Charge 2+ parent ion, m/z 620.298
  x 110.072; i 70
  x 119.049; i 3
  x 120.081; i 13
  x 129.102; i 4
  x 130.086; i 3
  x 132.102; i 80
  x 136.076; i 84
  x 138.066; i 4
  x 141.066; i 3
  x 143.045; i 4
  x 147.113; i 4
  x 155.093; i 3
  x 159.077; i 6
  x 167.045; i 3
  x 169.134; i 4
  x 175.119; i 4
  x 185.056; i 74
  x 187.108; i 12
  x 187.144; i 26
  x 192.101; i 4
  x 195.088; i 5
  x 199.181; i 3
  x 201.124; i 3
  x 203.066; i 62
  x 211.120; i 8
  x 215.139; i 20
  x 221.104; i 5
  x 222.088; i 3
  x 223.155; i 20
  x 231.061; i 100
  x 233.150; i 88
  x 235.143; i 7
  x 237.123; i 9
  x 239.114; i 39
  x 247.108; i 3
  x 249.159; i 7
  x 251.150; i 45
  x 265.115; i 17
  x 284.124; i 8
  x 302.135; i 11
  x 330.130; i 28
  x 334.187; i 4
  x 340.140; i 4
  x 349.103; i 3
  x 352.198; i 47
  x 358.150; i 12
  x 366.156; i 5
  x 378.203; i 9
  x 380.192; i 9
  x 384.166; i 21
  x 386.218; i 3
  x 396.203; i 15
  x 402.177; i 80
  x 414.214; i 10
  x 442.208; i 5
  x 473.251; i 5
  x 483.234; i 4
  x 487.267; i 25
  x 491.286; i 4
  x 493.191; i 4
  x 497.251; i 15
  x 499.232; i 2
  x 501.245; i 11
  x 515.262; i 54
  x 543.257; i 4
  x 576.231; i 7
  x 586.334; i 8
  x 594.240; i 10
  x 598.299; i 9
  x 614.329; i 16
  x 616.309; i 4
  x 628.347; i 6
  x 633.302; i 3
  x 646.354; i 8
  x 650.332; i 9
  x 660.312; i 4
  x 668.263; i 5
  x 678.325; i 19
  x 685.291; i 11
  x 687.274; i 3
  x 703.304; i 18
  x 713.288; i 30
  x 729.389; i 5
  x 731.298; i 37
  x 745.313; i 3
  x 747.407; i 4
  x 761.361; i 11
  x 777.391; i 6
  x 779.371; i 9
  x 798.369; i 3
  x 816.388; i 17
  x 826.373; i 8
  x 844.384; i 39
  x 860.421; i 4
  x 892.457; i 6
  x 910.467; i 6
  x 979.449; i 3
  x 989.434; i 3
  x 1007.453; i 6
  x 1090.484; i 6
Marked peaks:
b2: 231.061
y2: 233.150
imm(Y): 136.076
YTH internal: 402.177
y1: 132.102
imm(H): 110.072
a2: 203.066
YTHL internal: 515.262
THL internal: 352.198
HL internal: 251.150
TH internal: 239.114
b7: 844.384
b6: 731.298
b6-H2O: 713.288
b3: 330.130
YTH-H2O internal: 384.166
HL-CO internal: 223.155
y2-H2O: 215.139
a6: 703.304
a7: 816.388
VYTH internal: 501.245
a3: 302.135
HLY internal: 414.214
b5: 594.240
y3-H2O: 378.203
y5: 646.354
TH-CO internal: 211.120
b7-H2O: 826.373
b5-H2O: 576.231
y7: 910.467
b8: 1007.453
y7-H2O: 892.457
y5-H2O: 628.347
b9-H2O: 1090.484
TH-H2O internal: 221.104
b6^2: 366.156
y6-H2O: 729.389
y6: 747.407
THL-H2O internal: 334.187
y4-H2O: 491.286
b4: 493.191
a8: 979.449
b8-H2O: 989.434
Proposed peptide: DDVYTHLYTL
Certainty: 99%
Competing matches: -
Elemental formula: C57H82N12O19; Bond coverage: 8 of 9; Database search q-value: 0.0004; Neutral mass: 1238.581 Da; Residues the ladder does not order: none

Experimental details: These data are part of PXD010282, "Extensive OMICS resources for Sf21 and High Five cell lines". Organisms in this study: Spodoptera frugiperda and Trichoplusia ni. Recorded for this sample: strain: Sf21; material: cells; extract: tryptic peptides, high pH reversed-phase prefractionated; method: MaxQuant Andromeda peak list, HCD FTMS. Proteins were subjected to digestion with trypsin. Peaks come from MaxQuant's processed lists, in which most multiply charged fragments are given as 1+.